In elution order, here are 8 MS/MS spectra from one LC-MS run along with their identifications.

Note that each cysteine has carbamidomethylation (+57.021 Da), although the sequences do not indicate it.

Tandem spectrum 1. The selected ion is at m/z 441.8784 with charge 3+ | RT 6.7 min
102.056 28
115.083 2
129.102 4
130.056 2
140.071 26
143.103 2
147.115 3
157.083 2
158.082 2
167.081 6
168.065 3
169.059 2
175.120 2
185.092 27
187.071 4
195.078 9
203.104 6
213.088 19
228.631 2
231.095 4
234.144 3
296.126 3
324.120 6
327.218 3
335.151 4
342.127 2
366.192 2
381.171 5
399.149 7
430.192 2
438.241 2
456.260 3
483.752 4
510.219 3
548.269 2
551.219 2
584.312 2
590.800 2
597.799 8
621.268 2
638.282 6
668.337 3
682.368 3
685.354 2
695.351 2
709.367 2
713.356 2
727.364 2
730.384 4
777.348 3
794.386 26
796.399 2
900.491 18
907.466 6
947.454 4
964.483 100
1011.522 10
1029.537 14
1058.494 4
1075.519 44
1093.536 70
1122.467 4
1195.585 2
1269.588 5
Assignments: {"y1 +K": 147.115, "y2 +S": 234.144, "y4 +EM[Oxidation]": 510.219, "y5 +Q": 638.282, "y6 +R": 794.386, "y7 +L": 907.466, "y8 +G": 964.483, "y9 +E": 1093.536, "y10^2 +T": 597.799, "b2 +ET": 231.095, "y1-H2O": 129.102, "y6-CH4SO": 730.384, "y6-NH3": 777.348, "y8-CH4SO": 900.491, "y8-NH3": 947.454, "y9-CH4SO": 1029.537, "y9-H2O": 1075.519, "b2-H2O": 213.088, "b3-H2O": 342.127, "b4-H2O": 399.149, "b6-H2O": 668.337, "b7-H2O": 796.399, "a1": 102.056, "a2": 203.104, "int(EG-H2O)": 169.059, "int(EG)": 187.071, "int(EGLR)": 456.260}
Interpretation: ETEGLRQEM[Oxidation]SK, probability 99%
Formula: C52H90N16O22S
Precursor error: -0.2 ppm
Share of listed intensity explained: 71%
Source protein: Apolipoprotein A-I (APOA1, P02647)
Residues: 102-112
Precursor neutral mass: 1322.613 Da
Order taken from the database: E8-M9

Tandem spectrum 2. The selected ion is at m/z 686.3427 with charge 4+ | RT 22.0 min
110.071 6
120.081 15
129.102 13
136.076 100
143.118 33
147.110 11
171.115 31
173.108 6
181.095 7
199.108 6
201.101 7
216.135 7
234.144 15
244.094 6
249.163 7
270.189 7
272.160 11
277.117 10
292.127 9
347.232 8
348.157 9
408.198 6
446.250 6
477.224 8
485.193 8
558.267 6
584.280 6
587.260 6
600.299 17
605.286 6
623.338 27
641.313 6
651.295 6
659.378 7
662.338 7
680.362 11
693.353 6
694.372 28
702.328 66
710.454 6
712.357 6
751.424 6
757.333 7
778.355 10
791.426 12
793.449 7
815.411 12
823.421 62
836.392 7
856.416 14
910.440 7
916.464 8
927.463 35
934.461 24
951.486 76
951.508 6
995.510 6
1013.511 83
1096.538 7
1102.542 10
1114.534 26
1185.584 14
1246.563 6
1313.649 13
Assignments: {"y1 +K": 147.110, "y5": 605.286, "y6 +P": 702.328, "y7 +I": 815.411, "y8 +T": 916.464, "y9 +P": 1013.511, "b2 +VA": 171.115, "b3 +T": 272.160, "y1-H2O": 129.102, "y5-H2O": 587.260, "y9-H2O": 995.510, "y24-NH3^2": 1313.649, "b16-H2O^2": 856.416, "a2": 143.118}
Interpretation: VATPVDWKDGDSVM[Oxidation]VLPTIPEEEAK, probability 90%
Formula: C121H192N28O42S
Precursor error: -1.9 ppm
Share of listed intensity explained: 31%
Source protein: Peroxiredoxin-6 (PRDX6, P30041)
Residues: 175-199
Precursor neutral mass: 2741.342 Da
Order taken from the database: V1-A2, P4-L16, E21-A24

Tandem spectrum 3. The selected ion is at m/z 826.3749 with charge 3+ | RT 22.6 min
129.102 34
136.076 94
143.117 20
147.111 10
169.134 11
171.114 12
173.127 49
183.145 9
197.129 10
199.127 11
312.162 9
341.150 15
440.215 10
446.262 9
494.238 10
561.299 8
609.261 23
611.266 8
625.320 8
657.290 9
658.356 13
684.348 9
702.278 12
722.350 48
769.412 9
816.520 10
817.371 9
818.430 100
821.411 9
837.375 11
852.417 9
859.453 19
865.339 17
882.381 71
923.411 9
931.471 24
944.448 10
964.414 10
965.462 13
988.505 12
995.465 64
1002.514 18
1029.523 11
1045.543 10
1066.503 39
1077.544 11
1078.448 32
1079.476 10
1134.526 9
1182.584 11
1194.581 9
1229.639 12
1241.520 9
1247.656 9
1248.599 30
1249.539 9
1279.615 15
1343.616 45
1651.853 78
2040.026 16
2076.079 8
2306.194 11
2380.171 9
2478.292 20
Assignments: {"y4": 494.238, "y5 +D": 609.261, "y6 +L": 722.350, "y7 +C": 882.381, "y8 +L": 995.465, "y9 +A": 1066.503, "y12 +GGY": 1343.616, "b2 +AV": 171.114, "b11": 1134.526, "y6-CH4SO": 658.356, "y8-CH4SO": 931.471, "y12-CH4SO": 1279.615, "a2": 143.117, "int(PEAAA)": 440.215, "imm Y": 136.076}
Interpretation: AVPEAAAM[Oxidation]DYVGGYALCLDM[Oxidation]TAR, probability 90%
Formula: C105H165N27O36S3
Precursor error: -1.8 ppm
Share of listed intensity explained: 39%
Source protein: Oxaloacetate tautomerase FAHD1, mitochondrial (FAHD1, Q6P587)
Residues: 81-103
Precursor neutral mass: 2476.103 Da
Order taken from the database: A1-V2, P3-V11, G12-Y14, M20-R23

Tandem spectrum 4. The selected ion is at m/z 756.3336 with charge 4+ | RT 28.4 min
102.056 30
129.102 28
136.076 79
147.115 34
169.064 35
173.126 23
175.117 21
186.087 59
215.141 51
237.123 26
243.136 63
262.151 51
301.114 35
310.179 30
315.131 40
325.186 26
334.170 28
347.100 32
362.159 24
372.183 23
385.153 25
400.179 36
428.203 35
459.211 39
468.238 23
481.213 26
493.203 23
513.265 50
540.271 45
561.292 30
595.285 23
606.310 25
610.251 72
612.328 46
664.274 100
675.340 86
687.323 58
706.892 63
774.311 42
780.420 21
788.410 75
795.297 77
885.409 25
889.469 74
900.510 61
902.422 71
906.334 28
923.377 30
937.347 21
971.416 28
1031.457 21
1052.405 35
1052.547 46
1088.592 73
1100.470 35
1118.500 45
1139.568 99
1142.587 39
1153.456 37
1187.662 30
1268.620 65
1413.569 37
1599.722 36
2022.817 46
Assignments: {"y1 +K": 147.115, "y4 +CGE": 493.203, "y6 +GN": 664.274, "y7 +M": 795.297, "y8 +Q": 923.377, "y9 +E": 1052.405, "y10 +T": 1153.456, "y12 +PY": 1413.569, "y18": 2022.817, "b2 +NA": 186.087, "b3 +D": 301.114, "b4 +V": 400.179, "b5 +L": 513.265, "b6 +V": 612.328, "y1-H2O": 129.102, "y8-NH3": 906.334, "b2-NH3": 169.064, "a4": 372.183, "int(CGE)": 347.100, "imm E": 102.056, "imm Y": 136.076}
Interpretation: NADVLVAESTPPGNDEPYTEQMGNCGEK, probability 99%
Formula: C124H192N34O50S2
Precursor error: +2.8 ppm
Share of listed intensity explained: 33%
Source protein: Calcium-activated chloride channel regulator 1 (CLCA1, A8K7I4)
Residues: 101-128
Precursor neutral mass: 3021.305 Da
Order taken from the database: N1-A2, A7-T10, P11-E16, P17-Y18, G23-N24, C25-E27

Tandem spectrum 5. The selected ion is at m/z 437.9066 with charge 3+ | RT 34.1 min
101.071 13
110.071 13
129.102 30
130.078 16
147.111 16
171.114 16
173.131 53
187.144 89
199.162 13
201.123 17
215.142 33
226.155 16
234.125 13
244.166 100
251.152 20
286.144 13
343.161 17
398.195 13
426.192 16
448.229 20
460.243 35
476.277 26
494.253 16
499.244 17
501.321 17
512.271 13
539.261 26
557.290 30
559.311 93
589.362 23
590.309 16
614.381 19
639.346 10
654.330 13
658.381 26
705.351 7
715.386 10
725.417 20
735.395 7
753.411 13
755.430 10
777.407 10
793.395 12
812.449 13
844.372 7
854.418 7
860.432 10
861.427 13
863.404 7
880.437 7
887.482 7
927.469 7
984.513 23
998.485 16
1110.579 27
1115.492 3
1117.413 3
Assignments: {"y1 +K": 147.111, "y2 +P": 244.166, "y4 +TD": 460.243, "y5 +V": 559.311, "y6 +V": 658.381, "y7 +P": 755.430, "y8 +G": 812.449, "y9 +D": 927.469, "y10 +G": 984.513, "b2 +TL": 215.142, "b6": 557.290, "b8 +PV": 753.411, "y1-H2O": 129.102, "y2-H2O": 226.155, "b8-H2O": 735.395, "a2": 187.144, "a8": 725.417, "int(LG)": 171.114, "int(VT)": 201.123, "int(LGDG)": 343.161, "int(PVVTD)": 512.271}
Interpretation: TLLGDGPVVTDPK, probability 90%
Formula: C58H98N14O20
Precursor error: -7.8 ppm
Share of listed intensity explained: 54%
Source protein: Rho GDP-dissociation inhibitor 2 (ARHGDIB, P52566)
Residues: 51-63
Precursor neutral mass: 1310.698 Da
Order taken from the database: T1-L2, T10-D11

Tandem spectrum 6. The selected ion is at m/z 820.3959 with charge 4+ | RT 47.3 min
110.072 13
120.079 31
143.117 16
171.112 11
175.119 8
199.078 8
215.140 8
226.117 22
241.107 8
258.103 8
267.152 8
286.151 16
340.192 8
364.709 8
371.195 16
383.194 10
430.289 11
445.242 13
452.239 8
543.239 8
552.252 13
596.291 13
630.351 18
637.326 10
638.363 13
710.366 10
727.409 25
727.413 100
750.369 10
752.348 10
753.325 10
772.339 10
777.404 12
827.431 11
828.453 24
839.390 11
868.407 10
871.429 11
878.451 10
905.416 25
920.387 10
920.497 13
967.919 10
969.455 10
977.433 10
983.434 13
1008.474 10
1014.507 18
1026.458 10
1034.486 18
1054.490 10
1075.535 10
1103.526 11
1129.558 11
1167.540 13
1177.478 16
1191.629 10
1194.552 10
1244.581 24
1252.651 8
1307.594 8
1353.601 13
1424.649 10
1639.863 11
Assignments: {"y1 +R": 175.119, "y6": 630.351, "y7 +P": 727.409, "y8 +T": 828.453, "y10 +GE": 1014.507, "y11 +D": 1129.558, "y12 +D": 1244.581, "b8": 871.429, "b9 +Y": 1034.486, "b11 +CI": 1307.594, "b19^2": 1075.535, "b10-NH3": 1177.478, "int(PAG)": 226.117, "imm F": 120.079}
Interpretation: QFRPPMGGYCIEFPAGLIDDGETPEAAALR, probability 90%
Formula: C145H220N38O45S2
Precursor error: +0.3 ppm
Share of listed intensity explained: 28%
Source protein: ADP-sugar pyrophosphatase (NUDT5, Q9UKK9)
Residues: 82-111
Precursor neutral mass: 3277.554 Da
Order taken from the database: Q1-G8, C10-I11, E12-I18, G21-E22, E25-L29

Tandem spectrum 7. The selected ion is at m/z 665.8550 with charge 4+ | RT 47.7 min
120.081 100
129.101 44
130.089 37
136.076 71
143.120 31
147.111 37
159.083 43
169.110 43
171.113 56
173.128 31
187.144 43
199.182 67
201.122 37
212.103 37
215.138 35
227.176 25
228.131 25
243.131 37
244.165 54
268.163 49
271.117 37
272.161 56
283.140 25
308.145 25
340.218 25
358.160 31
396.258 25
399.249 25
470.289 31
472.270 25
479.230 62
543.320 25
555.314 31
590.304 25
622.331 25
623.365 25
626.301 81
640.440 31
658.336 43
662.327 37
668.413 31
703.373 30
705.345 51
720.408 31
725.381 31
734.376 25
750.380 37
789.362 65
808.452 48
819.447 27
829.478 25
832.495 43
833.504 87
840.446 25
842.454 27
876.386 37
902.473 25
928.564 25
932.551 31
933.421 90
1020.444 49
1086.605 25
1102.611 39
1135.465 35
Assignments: {"y1 +K": 147.111, "y4 +CTA": 479.230, "y5 +F": 626.301, "y6 +Y": 789.362, "y7 +S": 876.386, "y8 +G": 933.421, "y9 +S": 1020.444, "y10 +D": 1135.465, "b2 +VA": 171.113, "b3 +T": 272.161, "b5 +LS": 472.270, "y1-H2O": 129.101, "y2-NH3": 201.122, "b6-H2O": 555.314, "b9-H2O": 928.564, "a2": 143.120, "a3": 244.165, "imm F": 120.081, "imm Y": 136.076}
Interpretation: VATLSTLLFKPAVIADSGSYFCTAK, probability 90%
Formula: C122H194N28O36S
Precursor error: -0.8 ppm
Share of listed intensity explained: 39%
Source protein: V-set and immunoglobulin domain-containing protein 4 (VSIG4, Q9Y279)
Residues: 190-214
Precursor neutral mass: 2659.391 Da
Order taken from the database: V1-A2, L4-S5, T6-A15, C22-A24

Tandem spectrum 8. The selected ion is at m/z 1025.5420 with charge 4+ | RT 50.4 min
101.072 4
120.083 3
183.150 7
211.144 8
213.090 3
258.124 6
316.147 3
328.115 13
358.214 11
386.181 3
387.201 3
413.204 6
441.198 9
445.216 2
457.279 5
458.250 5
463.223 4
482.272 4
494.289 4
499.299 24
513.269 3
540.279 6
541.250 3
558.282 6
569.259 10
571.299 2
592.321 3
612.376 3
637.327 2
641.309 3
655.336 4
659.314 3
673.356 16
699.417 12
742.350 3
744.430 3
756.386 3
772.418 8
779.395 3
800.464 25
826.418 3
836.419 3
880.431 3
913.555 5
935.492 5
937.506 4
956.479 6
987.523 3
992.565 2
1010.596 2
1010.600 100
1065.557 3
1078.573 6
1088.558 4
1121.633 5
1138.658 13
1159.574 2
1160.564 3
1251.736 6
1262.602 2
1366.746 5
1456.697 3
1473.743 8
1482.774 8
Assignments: {"y5": 499.299, "y6 +L": 612.376, "y7 +S": 699.417, "y8 +T": 800.464, "y9 +I": 913.555, "y9^2": 457.279, "y10 +P": 1010.600, "y11 +Q": 1138.658, "y12 +I": 1251.736, "b2 +AW": 258.124, "b3 +Q": 386.181, "b6 +TAT": 659.314, "b11": 1159.574, "b14 +SNL": 1473.743, "y5-NH3": 482.272, "y11-NH3": 1121.633, "b5-NH3": 541.250, "b6-H2O": 641.309, "b7-H2O": 742.350, "b9-H2O": 956.479, "b14-NH3": 1456.697, "int(PI-CO)": 183.150, "int(PI)": 211.144, "int(PDD)": 328.115, "int(PIF)": 358.214, "int(TDVP)": 413.204, "int(PDDI)": 441.198, "int(FVTD)": 463.223, "int(PDDIQ)": 569.259, "int(PIFVTD)": 673.356, "imm Q": 101.072, "imm F": 120.083}
Interpretation: AWQTATTTLNASNLIYPIFVTDVPDDIQPITSLPGVAR, probability 90%
Formula: C186H292N46O58
Precursor error: +1.8 ppm
Share of listed intensity explained: 74%
Source protein: Delta-aminolevulinic acid dehydratase (ALAD, P13716)
Residues: 18-55
Precursor neutral mass: 4098.139 Da
Order taken from the database: A1-W2, T4-T6, T7-A11, S12-L14, I15-D26, P34-R38

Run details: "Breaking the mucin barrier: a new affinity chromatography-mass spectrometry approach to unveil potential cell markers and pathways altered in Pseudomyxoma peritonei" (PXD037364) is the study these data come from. Species listed for the study: Homo sapiens and Trypanosoma cruzi cruzi. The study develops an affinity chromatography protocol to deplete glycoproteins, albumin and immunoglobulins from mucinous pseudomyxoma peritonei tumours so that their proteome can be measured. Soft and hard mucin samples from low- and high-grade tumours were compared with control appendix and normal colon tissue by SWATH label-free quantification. Peptides were produced with trypsin as the protease. The experiment used TripleTOF 6600 as its mass spectrometer.